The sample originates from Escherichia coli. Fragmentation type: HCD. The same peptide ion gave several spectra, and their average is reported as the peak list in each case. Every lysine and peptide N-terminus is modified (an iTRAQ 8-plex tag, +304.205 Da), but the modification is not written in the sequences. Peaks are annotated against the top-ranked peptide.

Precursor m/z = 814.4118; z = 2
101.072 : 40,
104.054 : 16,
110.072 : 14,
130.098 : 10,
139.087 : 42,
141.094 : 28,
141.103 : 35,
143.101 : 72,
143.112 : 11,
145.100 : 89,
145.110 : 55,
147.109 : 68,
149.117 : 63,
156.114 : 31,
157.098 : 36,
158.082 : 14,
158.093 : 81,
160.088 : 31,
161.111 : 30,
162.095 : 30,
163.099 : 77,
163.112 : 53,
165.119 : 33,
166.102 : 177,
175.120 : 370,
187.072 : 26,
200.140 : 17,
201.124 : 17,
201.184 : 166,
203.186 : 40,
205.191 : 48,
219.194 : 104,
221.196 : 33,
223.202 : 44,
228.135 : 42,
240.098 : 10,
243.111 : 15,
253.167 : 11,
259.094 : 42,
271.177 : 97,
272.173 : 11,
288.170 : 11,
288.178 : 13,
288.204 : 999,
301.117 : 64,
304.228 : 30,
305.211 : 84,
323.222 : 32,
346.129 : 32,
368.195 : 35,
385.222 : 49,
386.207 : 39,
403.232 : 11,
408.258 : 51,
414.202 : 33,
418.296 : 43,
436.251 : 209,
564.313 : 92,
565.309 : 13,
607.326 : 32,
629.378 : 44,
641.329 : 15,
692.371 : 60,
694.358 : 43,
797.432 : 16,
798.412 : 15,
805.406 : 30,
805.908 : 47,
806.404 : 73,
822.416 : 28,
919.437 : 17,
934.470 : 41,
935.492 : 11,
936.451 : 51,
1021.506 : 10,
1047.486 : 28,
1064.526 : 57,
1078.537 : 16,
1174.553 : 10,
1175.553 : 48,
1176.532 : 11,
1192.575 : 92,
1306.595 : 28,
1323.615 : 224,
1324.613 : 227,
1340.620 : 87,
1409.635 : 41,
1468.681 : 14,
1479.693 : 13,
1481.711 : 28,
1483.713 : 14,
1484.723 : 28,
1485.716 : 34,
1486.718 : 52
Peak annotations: imm(Q) 101.072, imm(M) 104.054, y1-17 158.093, y1 175.120, internal QN 243.111, y2-17 271.177, y2 288.204, whole tag 305.211, y3-18 385.222, y3-17 386.207, y3 403.232, a1 408.258, b1 436.251, b2 564.313, b2+i 565.309, y5 607.326, b3 692.371, y6 694.358, parent-18^2 805.406, parent-17^2 805.908, b4 806.404, y7 822.416, y8-17 919.437, b5 934.470, y8 936.451, b6 1021.506, y9-17 1047.486, y9 1064.526, b7 1078.537, y10-18 1174.553, y10-17 1175.553, y10 1192.575, b9-17 1323.615, b9-17+i 1324.613, b9 1340.620
Sequence: MQQNQSGFDLR [very strong, 99%]
Modifications: only the fixed ones; Intensity explained: 60%; Protein match: Periplasmic trehalase (treA, P13482); Position in protein: 81-91; Residues whose order the peaks leave open: none